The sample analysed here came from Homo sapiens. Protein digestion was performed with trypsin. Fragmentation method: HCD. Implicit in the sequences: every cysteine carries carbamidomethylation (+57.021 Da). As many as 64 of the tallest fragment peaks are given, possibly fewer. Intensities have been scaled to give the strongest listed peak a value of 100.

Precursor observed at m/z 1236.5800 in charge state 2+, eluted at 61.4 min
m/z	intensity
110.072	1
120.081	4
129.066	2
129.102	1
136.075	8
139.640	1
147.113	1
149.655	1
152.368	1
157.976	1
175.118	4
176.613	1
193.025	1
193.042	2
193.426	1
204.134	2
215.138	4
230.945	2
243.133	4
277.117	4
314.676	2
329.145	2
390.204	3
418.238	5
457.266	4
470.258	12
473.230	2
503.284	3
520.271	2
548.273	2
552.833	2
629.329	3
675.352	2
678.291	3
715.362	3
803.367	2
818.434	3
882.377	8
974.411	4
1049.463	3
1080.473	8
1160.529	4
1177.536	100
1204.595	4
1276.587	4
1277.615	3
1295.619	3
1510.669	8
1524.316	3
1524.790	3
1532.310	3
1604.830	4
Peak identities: 147.113 y1 +K; 204.134 y2 +G; 678.291 y6; 882.377 y8 +GF; 1080.473 y10 +PT; 1177.536 y11 +P; 1276.587 y12 +V; 1510.669 y14 +SM(ox); 215.138 b2 +TL; 457.266 b4 +LE; 1295.619 b11; 129.102 y1-H2O; 715.362 b6-H2O; 1277.615 b11-H2O; 243.133 int. LE; 277.117 int. EF; 390.204 int. LEF; 503.284 int. LLEF; 120.081 F immonium
Top candidate: TLLEFETQSM(ox)VPPTGFSEEEGK, 0.90
Modified residues: oxidation on M10
Chemical formula: C108H166N24O40S
Precursor error: +1.6 ppm
Explained intensity: 64%
Bonds covered: 10 of 21
Organism: Homo sapiens
Residues whose order the peaks leave open: T1-L2, L3-E4, F5-Q8, S9-M10, P13-T14, G15-F16, S17-E20